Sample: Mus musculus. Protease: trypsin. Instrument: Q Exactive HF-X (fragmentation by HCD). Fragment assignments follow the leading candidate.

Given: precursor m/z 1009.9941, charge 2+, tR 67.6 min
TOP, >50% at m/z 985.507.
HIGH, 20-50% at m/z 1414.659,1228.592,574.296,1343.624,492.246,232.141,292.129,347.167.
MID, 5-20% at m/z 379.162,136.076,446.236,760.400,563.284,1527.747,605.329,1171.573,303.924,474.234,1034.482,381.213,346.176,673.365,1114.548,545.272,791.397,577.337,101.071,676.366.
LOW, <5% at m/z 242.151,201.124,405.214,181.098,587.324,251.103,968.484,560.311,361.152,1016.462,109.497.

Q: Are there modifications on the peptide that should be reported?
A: No, there is none to report.

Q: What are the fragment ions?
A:
- y2 +GR, 232.141
- y3 +D, 347.167
- y4 +V, 446.236
- y5 +Q, 574.296
- y6 +V, 673.365
- y7 +S, 760.400
- y9 +PQ, 985.507
- y10 +E, 1114.548
- y11 +G, 1171.573
- y12 +G, 1228.592
- y13 +D, 1343.624
- y14 +A, 1414.659
- y15 +L, 1527.747
- b2 +IS, 201.124
- b4 +YQ, 492.246
- b5 +L, 605.329
- b6 +A, 676.366
- b7 +D, 791.397
- b10 +GGE, 1034.482
- y9-17, 968.484
- b3-18, 346.176
- b4-18, 474.234
- b5-18, 587.324
- b10-18, 1016.462
- a5, 577.337
- internal QL, 242.151
- internal SY, 251.103
- internal YQ, 292.129
- internal SYQ-18, 361.152
- internal SYQ, 379.162
- internal YQL, 405.214
- Q immonium, 101.071
- Y immonium, 136.076

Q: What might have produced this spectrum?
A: ISYQLADGGEPQSVQVDGR (99%)

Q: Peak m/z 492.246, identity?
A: m/z: 492.246 | Ion: b4 | Description: the first 4 residues (ISYQ), charge 1+

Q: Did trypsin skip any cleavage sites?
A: None.

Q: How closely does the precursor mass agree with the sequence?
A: Expected m/z 1009.9925; deviation +1.6 ppm.

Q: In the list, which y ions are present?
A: y2, y3, y4, y5, y6, y7, y9, y10, y11, y12, y13, y14 and y15.